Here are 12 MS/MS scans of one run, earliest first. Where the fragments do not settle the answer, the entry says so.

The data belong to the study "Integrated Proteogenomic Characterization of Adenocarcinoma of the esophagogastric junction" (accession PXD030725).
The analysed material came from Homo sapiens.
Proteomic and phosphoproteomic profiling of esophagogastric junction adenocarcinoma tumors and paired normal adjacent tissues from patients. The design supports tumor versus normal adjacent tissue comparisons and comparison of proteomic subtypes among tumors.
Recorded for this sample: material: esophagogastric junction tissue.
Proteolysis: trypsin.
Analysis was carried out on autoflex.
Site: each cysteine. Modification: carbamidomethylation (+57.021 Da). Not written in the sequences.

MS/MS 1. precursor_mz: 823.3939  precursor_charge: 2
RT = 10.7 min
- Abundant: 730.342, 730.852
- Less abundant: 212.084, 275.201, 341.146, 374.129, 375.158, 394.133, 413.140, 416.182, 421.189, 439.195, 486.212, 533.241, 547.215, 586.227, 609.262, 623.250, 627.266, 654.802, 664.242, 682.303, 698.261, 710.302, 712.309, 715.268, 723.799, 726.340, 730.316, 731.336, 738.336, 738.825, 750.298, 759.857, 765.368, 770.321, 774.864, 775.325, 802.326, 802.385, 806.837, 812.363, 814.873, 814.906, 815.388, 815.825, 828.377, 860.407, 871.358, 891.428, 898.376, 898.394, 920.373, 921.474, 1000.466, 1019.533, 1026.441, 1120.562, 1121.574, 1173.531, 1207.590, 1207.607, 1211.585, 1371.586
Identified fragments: y9 at 1019.533, y10 at 1120.562, y11 at 1207.607, y13(2+) at 730.342, b4 at 439.195, b6 at 627.266, b7 at 726.340, b13 at 1371.586, b4-H2O at 421.189, b6-H2O at 609.262, prec-NH3(2+) at 814.873
Peptide candidates:
#1 VSHDSTVCLADADKK - 0.60
#2 something unlisted - 0.40

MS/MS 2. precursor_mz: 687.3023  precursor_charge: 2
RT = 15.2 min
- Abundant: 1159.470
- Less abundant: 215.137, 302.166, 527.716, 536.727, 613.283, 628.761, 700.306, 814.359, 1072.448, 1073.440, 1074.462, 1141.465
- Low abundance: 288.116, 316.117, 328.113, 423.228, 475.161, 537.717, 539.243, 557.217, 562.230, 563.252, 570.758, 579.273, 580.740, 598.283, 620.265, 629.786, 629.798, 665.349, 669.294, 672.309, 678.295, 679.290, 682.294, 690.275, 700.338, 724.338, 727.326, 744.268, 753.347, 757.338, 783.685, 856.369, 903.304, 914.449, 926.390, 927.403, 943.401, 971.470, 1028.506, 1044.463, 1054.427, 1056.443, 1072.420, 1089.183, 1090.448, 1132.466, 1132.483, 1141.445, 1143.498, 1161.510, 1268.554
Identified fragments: no assignments
Peptide candidates: no reliable match

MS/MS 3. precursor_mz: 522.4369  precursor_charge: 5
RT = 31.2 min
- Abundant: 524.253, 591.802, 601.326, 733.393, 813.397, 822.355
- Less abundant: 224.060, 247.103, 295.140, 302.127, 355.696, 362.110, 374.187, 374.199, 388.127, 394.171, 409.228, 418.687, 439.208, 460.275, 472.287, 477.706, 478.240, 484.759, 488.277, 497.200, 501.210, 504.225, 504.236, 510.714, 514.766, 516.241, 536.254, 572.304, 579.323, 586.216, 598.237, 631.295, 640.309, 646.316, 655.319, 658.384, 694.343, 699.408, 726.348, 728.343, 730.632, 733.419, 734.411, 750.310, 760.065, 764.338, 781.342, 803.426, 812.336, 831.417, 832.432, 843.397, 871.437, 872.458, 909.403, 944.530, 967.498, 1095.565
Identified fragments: y4 at 472.287, y6 at 733.393, y8 at 967.498, y10 at 1095.565, y11(2+) at 591.802, b3 at 374.199, b7 at 822.355, b9-NH3(2+) at 510.714, b16-H2O(2+) at 812.336
Peptide candidates:
#1 HVHEFGDNTAGCTSAGPHFNPLSR - 0.85
#2 something unlisted - 0.15
Theoretical neutral mass: 2607.1673 Da
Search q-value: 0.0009

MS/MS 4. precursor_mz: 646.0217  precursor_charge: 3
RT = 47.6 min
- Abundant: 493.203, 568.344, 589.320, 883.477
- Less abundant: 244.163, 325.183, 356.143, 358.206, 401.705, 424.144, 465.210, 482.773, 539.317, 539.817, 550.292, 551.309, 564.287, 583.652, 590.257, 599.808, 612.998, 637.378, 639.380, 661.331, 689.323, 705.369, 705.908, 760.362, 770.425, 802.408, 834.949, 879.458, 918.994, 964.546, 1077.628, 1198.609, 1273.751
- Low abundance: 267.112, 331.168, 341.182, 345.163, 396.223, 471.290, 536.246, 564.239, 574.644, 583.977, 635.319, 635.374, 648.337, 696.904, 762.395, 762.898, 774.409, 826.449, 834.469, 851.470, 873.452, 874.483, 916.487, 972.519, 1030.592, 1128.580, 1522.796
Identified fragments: y2 at 244.163, y3 at 358.206, y4 at 471.290, y5 at 568.344, y6 at 639.380, y8 at 851.470, y9 at 964.546, y9(2+) at 482.773, y10 at 1077.628, y10(2+) at 539.317, y12 at 1273.751, y12(2+) at 637.378, y13(2+) at 705.908, y14(2+) at 770.425, y15(2+) at 834.949, y16(2+) at 883.477, y16(3+) at 589.320, y17(2+) at 918.994, y17(3+) at 612.998, b7 at 760.362, b9 at 972.519, y3-NH3 at 341.182, y13-H2O(2+) at 696.904, int PLN at 325.183, int PEE at 356.143, int APLN at 396.223, int PEEH at 493.203, int PEEHP at 590.257, int PVLLT(-h2o)E at 635.374, int PEEHPV at 689.323, y10(2+) isotope at 539.817
Peptide candidates:
#1 VAPEEHPVLLT(-h2o)EAPLNPK - 0.60
#2 VAPEEHPVLLTE(-h2o)APLNPK - 0.25

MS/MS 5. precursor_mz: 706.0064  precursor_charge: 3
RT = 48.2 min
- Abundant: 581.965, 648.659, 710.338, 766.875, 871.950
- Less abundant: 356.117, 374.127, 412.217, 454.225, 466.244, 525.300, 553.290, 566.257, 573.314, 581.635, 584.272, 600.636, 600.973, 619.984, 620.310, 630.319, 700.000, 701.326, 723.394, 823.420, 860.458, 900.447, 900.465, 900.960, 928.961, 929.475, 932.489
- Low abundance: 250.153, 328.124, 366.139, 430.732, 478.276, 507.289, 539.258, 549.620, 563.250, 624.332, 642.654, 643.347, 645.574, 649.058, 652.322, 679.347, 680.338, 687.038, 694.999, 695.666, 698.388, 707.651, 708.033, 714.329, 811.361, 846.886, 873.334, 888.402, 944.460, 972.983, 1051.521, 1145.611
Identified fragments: y4 at 454.225, y5 at 553.290, y7 at 723.394, y8 at 860.458, y8(2+) at 430.732, y9(2+) at 466.244, y12(2+) at 630.319, y13(2+) at 710.338, y14(2+) at 766.875, y15(2+) at 823.420, y16(2+) at 871.950, y17(2+) at 900.465, y18(2+) at 928.961, y19(3+) at 648.659, b5 at 374.127, b7 at 584.272, y13-H2O(2+) at 701.326, b5-H2O at 356.117, b7-H2O at 566.257, b8-H2O at 679.347, prec-H2O(3+) at 700.000, y17(2+) isotope at 900.960
Peptide candidates:
#1 GDSGGPLLCN(deam)NVAHGIVSYGK - 0.45
#2 GDSGGPLLCNN(deam)VAHGIVSYGK - 0.45

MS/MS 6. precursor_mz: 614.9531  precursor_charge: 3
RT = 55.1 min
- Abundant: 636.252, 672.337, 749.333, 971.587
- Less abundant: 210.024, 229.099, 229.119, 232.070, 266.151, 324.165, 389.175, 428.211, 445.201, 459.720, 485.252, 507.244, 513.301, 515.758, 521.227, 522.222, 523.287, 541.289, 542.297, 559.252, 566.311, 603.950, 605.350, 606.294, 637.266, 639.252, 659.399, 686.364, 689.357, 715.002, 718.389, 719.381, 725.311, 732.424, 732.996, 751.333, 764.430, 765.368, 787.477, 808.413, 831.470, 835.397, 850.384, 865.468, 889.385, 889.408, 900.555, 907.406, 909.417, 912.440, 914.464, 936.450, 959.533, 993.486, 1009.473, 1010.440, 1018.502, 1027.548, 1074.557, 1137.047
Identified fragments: y3 at 521.227, y4 at 636.252, y5 at 749.333, y6 at 850.384, y7 at 907.406, b4 at 428.211, b5 at 541.289, b6 at 672.337, b7 at 835.397, b8 at 936.450, y7-H2O at 889.408, y7-H2O(2+) at 445.201, b5-H2O at 523.287, b8-H2O(2+) at 459.720, a5 at 513.301
Peptide candidates:
#1 (+26)-KGTDIMYTGTLDCWR - 0.50
#2 something unlisted - 0.50

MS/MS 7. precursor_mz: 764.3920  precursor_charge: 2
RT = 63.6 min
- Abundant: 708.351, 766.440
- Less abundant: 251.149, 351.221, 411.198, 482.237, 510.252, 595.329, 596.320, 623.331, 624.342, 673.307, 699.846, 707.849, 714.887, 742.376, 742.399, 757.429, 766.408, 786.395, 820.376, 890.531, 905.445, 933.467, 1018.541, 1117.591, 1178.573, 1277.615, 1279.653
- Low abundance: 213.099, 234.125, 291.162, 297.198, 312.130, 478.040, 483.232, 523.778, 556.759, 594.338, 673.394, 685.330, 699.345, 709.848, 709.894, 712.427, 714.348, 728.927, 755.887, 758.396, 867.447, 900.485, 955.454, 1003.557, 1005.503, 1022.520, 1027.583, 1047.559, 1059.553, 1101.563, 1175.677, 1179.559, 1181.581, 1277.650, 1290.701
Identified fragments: y2 at 213.099, y4 at 411.198, y5 at 482.237, y6 at 595.329, y7 at 742.399, y8 at 905.445, y9 at 1018.541, y10 at 1178.573, y11 at 1277.650, y12(2+) at 707.849, b2 at 251.149, b4 at 510.252, b5 at 623.331, b6 at 786.395, b7 at 933.467, b8(2+) at 523.778, b9 at 1117.591, prec-NH3(2+) at 755.887, y12(2+) isotope at 708.351
Peptide candidates:
#1 IHVCLYFIAPTGH - 0.99
Theoretical neutral mass: 1526.7704 Da
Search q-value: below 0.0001

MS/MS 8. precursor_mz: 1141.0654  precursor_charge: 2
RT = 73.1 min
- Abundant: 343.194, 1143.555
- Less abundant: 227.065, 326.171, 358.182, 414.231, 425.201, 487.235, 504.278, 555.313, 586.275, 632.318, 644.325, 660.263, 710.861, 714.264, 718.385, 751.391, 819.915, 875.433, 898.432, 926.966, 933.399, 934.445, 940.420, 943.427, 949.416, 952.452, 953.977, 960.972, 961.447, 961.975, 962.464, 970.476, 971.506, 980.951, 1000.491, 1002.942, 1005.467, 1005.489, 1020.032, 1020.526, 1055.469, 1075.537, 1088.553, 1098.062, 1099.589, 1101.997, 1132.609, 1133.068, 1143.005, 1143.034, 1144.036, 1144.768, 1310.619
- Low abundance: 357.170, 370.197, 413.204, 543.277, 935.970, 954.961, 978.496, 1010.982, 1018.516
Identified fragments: y3 at 343.194, y4 at 414.231, y5 at 543.277, y6 at 644.325, b3 at 357.170, b5 at 586.275, b8 at 949.416, b16(2+) at 934.445, b18(2+) at 1018.516, y3-NH3 at 326.171, y17-H2O(2+) at 953.977, b2-NH3 at 227.065, b17-H2O(2+) at 960.972, b17-NH3(2+) at 961.447
Peptide candidates:
#1 DQLQTFSEEHPVLLTEAPLN - 0.85
#2 something unlisted - 0.15
Theoretical neutral mass: 2280.1274 Da
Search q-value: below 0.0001

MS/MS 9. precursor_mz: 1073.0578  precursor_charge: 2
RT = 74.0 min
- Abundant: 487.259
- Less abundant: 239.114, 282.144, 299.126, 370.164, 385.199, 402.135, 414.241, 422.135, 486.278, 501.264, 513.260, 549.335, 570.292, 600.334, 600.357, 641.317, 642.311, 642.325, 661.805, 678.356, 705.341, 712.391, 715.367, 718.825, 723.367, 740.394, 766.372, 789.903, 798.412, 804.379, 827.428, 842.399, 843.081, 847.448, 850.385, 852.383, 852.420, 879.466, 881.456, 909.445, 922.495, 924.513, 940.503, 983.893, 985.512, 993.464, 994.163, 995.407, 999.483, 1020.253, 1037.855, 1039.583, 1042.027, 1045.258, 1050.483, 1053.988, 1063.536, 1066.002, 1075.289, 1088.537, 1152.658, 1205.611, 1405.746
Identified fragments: y4 at 487.259, y5 at 600.357, y6 at 715.367, y8 at 993.464, y10 at 1205.611, y12 at 1405.746, b5 at 513.260, b6 at 641.317, b7 at 740.394, b8 at 827.428, b9 at 940.503, b10 at 1039.583, b11 at 1152.658, y9-H2O at 1088.537, b7-NH3 at 723.367, b9-H2O at 922.495, a7 at 712.391
Peptide candidates:
#1 GIDVQQVSLVIN(deam)YDLPTNR - 0.90
Theoretical neutral mass: 2144.1113 Da
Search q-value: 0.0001

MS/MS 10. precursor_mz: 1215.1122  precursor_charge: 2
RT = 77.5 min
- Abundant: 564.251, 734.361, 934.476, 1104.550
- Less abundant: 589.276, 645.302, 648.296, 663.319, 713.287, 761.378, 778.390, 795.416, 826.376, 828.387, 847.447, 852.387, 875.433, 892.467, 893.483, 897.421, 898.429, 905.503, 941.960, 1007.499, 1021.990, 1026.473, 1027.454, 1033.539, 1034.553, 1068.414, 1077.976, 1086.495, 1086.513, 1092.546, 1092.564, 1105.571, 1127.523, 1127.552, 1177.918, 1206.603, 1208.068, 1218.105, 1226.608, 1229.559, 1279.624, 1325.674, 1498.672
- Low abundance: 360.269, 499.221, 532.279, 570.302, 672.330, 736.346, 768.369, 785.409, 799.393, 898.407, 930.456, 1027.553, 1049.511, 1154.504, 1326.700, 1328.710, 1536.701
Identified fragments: y7 at 795.416, y8 at 892.467, y9 at 1007.499, y10 at 1104.550, b11 at 1127.552, b12 at 1226.608, b13 at 1325.674, y7-NH3 at 778.390, prec-NH3(2+) at 1206.603
Peptide candidates:
#1 M(ox)VEPIQGEAGVVVPDPGYLMGVR - 0.85
#2 something unlisted - 0.15
Theoretical neutral mass: 2428.2131 Da
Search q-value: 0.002

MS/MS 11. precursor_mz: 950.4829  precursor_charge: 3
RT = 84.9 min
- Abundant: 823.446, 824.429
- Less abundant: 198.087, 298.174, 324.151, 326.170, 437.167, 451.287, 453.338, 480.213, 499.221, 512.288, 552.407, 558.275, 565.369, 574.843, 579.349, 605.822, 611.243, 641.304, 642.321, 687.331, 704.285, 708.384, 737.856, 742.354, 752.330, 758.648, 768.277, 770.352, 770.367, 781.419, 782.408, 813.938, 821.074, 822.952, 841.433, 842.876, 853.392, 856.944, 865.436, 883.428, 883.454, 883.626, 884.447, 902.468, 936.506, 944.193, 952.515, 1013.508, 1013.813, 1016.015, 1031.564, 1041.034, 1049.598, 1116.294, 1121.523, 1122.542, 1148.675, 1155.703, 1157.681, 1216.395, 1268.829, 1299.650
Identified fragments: y8 at 823.446, y9 at 936.506, y10 at 1049.598, y11 at 1148.675, y11(2+) at 574.843, y17(2+) at 902.468, b3 at 326.170, b6 at 641.304, b7 at 770.352, b8 at 883.428, y16-NH3(2+) at 813.938, b8-H2O at 865.436, a3 at 298.174
Peptide candidates:
#1 (+26)-EGILSDEIYCPPETAVLLGSYAVQAK - 0.40
#2 something unlisted - 0.60

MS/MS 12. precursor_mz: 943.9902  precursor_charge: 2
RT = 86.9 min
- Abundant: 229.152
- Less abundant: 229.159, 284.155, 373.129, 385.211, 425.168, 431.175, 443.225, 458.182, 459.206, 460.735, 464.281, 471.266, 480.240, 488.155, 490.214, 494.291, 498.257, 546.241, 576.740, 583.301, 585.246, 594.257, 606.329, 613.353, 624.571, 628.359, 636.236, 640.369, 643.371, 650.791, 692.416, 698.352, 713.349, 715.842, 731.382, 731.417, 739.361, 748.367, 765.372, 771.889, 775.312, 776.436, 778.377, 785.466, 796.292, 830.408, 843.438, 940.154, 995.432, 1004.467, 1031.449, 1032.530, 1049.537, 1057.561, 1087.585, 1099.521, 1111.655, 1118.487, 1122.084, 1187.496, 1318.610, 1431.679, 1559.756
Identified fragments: y2 at 229.152, b5 at 546.241, b9 at 1031.449, b10 at 1118.487, b12 at 1318.610, b13 at 1431.679, b14 at 1559.756, b3-H2O at 284.155, b11-H2O at 1187.496
Peptide candidates:
#1 TSIEDQDELSSLLQVPL - 0.70
#2 something unlisted - 0.30